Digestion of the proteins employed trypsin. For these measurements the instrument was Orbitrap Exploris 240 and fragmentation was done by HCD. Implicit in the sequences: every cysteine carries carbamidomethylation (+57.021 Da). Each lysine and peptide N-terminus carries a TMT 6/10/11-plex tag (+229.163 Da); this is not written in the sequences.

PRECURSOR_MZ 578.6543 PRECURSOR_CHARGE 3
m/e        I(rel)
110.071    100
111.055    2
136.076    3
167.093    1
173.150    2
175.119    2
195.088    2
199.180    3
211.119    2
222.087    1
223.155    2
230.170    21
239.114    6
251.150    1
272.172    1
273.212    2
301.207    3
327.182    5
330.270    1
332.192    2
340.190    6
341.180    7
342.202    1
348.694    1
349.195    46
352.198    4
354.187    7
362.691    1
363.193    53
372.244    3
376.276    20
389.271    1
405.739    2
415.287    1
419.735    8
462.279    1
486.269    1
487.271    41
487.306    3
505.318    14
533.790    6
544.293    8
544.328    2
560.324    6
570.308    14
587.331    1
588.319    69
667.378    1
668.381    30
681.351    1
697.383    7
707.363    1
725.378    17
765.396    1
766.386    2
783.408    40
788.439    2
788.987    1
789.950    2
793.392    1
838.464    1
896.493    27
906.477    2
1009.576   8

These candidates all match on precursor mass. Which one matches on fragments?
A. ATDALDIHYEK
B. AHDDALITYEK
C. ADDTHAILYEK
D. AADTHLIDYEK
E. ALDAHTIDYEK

D
b and y ions that find a matching peak: 6 for A, 5 for B, 5 for C, 15 for D and 9 for E.

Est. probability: 99%
Interpreted peaks:
  110.07 imm(H)
  136.08 imm(Y)
  211.12 int(TH-CO)
  223.16 int(HL-CO)
  230.17 intact tag
  239.11 int(TH)
  251.15 int(HL)
  273.21 a1
  301.21 b1
  342.20 int(LID)
  352.20 int(THL)
  354.19 b5-H2O²⁺
  363.19 b5²⁺
  372.24 b2
  376.28 y1
  419.74 b6²⁺
  487.27 b3
  487.31 y2-H2O
  505.32 y2
  533.79 b8²⁺
  560.32 a4
  570.31 b4-H2O
  588.32 b4
  668.38 y3
  697.38 a5
  707.36 b5-H2O
  725.38 b5
  765.40 y4-H2O
  766.39 y4-NH3
  783.41 y4
  838.46 b6
  896.49 y5
  1009.58 y6